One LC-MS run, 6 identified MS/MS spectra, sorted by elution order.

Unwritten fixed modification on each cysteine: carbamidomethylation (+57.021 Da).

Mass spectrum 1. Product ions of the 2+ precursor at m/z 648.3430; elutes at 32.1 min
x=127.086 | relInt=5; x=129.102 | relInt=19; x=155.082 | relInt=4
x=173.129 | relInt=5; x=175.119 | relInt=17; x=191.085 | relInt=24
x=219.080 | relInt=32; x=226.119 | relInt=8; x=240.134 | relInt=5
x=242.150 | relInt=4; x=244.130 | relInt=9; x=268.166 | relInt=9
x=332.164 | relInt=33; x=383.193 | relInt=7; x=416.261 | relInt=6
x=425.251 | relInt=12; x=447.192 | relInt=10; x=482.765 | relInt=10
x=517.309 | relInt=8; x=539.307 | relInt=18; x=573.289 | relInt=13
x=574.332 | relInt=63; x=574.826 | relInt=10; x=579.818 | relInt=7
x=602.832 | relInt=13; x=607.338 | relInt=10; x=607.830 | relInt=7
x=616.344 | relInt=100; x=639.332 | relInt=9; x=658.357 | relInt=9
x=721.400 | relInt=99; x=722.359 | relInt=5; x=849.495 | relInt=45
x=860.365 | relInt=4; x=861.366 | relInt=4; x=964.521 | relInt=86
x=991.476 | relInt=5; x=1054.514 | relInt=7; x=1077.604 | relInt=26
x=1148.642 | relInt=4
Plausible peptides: {"M[Oxidation]AIDKFGTAAVR": "confident, 99%"}
Matched intensity: 85%
Bonds covered: 9 of 11
Measured neutral mass: 1294.671 Da
Peaks accounted for:
ion	m/z
parent-CH4SO^2+	616.344
y7	721.400
y9	964.521
y6	574.332
y8	849.495
b3	332.164
b2	219.080
y10	1077.604
a2	191.085
y10^2+	539.307
y1	175.119
y8^2+	425.251
y9^2+	482.765
y11^2+	574.826
b4	447.192
int DK	244.130
parent-H2O^2+	639.332
b3-CH4SO	268.166
b6-CH4SO	658.357
y5	517.309
b4-CH4SO	383.193
y4	416.261
b6	722.359
b2-CH4SO	155.082
int AAV	242.150
y11	1148.642

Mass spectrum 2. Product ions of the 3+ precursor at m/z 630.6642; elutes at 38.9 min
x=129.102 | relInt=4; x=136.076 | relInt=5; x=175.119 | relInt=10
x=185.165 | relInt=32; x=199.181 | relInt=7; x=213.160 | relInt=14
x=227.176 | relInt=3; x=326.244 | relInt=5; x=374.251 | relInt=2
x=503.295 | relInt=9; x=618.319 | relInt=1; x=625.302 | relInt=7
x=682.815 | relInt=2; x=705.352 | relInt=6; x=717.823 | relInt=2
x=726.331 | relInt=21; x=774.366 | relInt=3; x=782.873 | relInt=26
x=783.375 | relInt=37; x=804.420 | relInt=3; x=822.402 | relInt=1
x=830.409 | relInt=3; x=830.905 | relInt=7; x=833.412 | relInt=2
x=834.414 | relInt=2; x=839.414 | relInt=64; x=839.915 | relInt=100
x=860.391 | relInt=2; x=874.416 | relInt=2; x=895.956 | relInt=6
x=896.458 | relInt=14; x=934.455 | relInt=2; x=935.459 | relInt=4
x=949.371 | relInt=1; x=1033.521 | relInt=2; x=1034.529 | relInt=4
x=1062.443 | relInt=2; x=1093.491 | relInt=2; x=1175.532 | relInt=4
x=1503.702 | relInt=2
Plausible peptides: {"VILLSDRCEVSDEAKR": "confident, 99%"}
Matched intensity: 88%
Bonds covered: 13 of 15
Protein: Plastid division regulator MinE (KIW84_023729, A0A9D5BC48)
Measured neutral mass: 1888.971 Da
Peaks accounted for:
ion	m/z
y14^2+ M+1	839.915
y14^2+	839.414
y13^2+ M+1	783.375
a2	185.165
y13^2+	782.873
y12^2+	726.331
b2	213.160
y1	175.119
y4	503.295
y10^2+	625.302
y14-NH3^2+	830.905
int IL-CO	199.181
y6	705.352
y15^2+	895.956
b3	326.244
y13-NH3^2+	774.366
int IL	227.176
y14-H2O^2+	830.409
y7	804.420
y11^2+	682.815
y3	374.251
y12-NH3^2+	717.823
y9	1093.491
y5	618.319

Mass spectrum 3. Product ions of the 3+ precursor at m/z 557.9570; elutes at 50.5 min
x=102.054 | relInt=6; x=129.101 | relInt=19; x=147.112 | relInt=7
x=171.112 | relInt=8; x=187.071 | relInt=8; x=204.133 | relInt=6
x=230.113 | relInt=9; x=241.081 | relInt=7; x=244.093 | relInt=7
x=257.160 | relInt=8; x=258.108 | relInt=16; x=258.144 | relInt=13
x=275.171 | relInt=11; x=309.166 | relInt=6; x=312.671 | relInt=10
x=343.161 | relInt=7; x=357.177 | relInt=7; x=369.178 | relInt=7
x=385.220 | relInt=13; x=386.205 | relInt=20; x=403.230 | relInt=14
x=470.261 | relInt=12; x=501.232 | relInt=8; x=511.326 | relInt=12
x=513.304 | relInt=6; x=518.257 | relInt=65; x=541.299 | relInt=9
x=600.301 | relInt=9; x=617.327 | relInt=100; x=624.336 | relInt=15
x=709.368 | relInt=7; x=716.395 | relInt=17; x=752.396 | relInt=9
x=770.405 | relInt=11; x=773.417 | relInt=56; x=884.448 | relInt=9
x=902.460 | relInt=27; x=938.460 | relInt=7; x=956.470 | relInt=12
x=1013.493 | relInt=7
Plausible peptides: {"LGLGEATQEGVVDQQK": "confident, 99%"}
Matched intensity: 92%
Bonds covered: 11 of 15
Measured neutral mass: 1670.849 Da
Peaks accounted for:
ion	m/z
y5	617.327
y4	518.257
y7	773.417
y8	902.460
y3-NH3	386.205
y1-H2O	129.101
y6	716.395
int QE	258.108
b7-H2O	624.336
y3	403.230
y2-NH3	258.144
y3-H2O	385.220
b10	956.470
b5	470.261
y2	275.171
b8	770.405
b6	541.299
y8-H2O	884.448
y5-NH3	600.301
b8-H2O	752.396
int TQ	230.113
int GE	187.071
y4-NH3	501.232
y2-H2O	257.160
b2	171.112
int GLGE	357.177
int DQ	244.093
b10-H2O	938.460
int VDQ	343.161
y1	147.112
y9-NH3	1013.493
y5^2+	309.166
a6	513.304
imm. E	102.054

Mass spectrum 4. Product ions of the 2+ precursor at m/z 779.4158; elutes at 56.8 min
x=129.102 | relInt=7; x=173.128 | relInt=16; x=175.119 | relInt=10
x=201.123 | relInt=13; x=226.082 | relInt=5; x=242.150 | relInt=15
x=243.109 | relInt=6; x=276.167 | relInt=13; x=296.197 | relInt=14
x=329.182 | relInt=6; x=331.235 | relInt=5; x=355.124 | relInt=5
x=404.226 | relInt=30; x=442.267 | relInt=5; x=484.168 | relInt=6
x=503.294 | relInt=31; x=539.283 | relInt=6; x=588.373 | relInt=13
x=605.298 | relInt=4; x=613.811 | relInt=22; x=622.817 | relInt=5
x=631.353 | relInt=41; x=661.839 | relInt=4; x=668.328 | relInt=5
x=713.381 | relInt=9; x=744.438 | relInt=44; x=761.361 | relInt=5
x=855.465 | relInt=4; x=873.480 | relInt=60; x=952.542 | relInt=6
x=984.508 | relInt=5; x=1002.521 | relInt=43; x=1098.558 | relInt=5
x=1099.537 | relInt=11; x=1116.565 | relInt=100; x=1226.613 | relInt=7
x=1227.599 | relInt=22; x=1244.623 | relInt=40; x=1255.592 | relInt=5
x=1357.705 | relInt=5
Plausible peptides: {"LSIQNEELQVQTR": "confident, 99%"}
Matched intensity: 89%
Bonds covered: 11 of 12
Protein: AB hydrolase-1 domain-containing protein (KIW84_022624, A0A9D5BB88)
Measured neutral mass: 1556.817 Da
Peaks accounted for:
ion	m/z
y9	1116.565
y7	873.480
y6	744.438
y8	1002.521
y5	631.353
y10	1244.623
y4	503.294
y3	404.226
y10-H2O^2+	613.811
y10-NH3	1227.599
a2	173.128
int IQ	242.150
b3-H2O	296.197
b2	201.123
y2	276.167
y9-NH3	1099.537
y1	175.119
y10-H2O	1226.613
int SIQ	329.182
b5-NH3	539.283
int QN	243.109
y9-H2O	1098.558
y11	1357.705
b6-NH3	668.328
y8-H2O	984.508
b4	442.267
y10^2+	622.817
y7-H2O	855.465

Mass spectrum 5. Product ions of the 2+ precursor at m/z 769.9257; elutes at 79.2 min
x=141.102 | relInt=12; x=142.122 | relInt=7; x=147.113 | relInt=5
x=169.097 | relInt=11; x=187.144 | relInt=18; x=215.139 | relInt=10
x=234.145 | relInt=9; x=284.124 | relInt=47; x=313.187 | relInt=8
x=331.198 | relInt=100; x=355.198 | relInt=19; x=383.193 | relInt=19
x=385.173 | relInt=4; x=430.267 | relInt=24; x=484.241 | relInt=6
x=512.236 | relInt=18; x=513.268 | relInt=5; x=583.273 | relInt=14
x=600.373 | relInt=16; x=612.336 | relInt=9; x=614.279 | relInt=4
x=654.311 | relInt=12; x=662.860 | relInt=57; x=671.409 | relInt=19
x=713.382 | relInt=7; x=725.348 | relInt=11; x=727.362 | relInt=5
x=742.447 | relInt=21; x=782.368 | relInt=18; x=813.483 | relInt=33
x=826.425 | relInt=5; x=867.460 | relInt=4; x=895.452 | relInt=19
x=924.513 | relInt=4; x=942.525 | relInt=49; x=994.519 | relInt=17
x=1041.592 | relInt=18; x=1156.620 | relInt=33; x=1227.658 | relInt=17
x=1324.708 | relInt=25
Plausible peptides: {"ITPADVEAAAGIVPSK": "confident, 99%"}
Matched intensity: 81%
Bonds covered: 14 of 15
Protein: Dihydrolipoamide acetyltransferase component of pyruvate dehydrogenase complex (KIW84_066128, A0A9D4WGX6)
Measured neutral mass: 1537.837 Da
Peaks accounted for:
ion	m/z
y3	331.198
y14^2+	662.860
y10	942.525
int PAD	284.124
y12	1156.620
y9	813.483
y14	1324.708
y4	430.267
y8	742.447
y7	671.409
int PADV	383.193
y11	1041.592
a2	187.144
int PADVE	512.236
y13	1227.658
y6	600.373
int PADVEA	583.273
int PA-CO	141.102
int PA	169.097
b2	215.139
y2	234.145
y3-H2O	313.187
y15^2+	713.382
y1	147.113
int TPAD	385.173
y10-H2O	924.513

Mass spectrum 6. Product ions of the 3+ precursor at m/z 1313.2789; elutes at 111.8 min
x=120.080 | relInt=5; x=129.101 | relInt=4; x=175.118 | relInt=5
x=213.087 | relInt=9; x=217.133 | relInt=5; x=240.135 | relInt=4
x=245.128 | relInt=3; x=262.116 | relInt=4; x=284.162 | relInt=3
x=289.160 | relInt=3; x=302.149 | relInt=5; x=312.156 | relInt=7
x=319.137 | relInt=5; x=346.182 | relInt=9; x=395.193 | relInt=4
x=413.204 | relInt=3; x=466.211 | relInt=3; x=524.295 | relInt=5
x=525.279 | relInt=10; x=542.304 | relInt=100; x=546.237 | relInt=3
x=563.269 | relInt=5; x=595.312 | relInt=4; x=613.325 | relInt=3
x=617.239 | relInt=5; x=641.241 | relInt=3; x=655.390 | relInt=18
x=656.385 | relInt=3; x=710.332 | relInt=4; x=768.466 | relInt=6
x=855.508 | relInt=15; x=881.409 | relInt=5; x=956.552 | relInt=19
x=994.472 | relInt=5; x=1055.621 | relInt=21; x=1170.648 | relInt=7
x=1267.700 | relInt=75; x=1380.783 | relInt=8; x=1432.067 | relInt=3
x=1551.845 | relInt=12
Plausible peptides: {"DEEKDTSNGSANSNNNPFGFNFGNLPDVTSLIPVGNR": "probable, 90%"}
Matched intensity: 87%
Bonds covered: 14 of 36
Protein: NAD(P)-binding domain-containing protein (KIW84_075688, A0A9D4ZZT6)
Measured neutral mass: 3936.815 Da
Peaks accounted for:
ion	m/z
y5	542.304
y12	1267.700
y10	1055.621
y9	956.552
y6	655.390
y8	855.508
y15	1551.845
y5-NH3	525.279
y3	346.182
int PD	213.087
y13	1380.783
int PDV	312.156
y11	1170.648
y7	768.466
int GFN	319.137
b5	617.239
imm. F	120.080
y1	175.118
int PF-CO	217.133
int PFG	302.149
int FN	262.116
int PFGFNF	710.332
int PF	245.128
int FGFN	466.211
y2	289.160
int PDVT	413.204

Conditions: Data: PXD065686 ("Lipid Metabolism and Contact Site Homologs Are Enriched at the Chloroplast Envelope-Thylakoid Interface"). Biological source: Lathyrus oleraceus. Experimental condition: material: chloroplast membrane fraction; extract: sucrose gradient membrane fraction, in-gel tryptic digest. Proteins were subjected to digestion with trypsin. Acquired on Orbitrap Eclipse.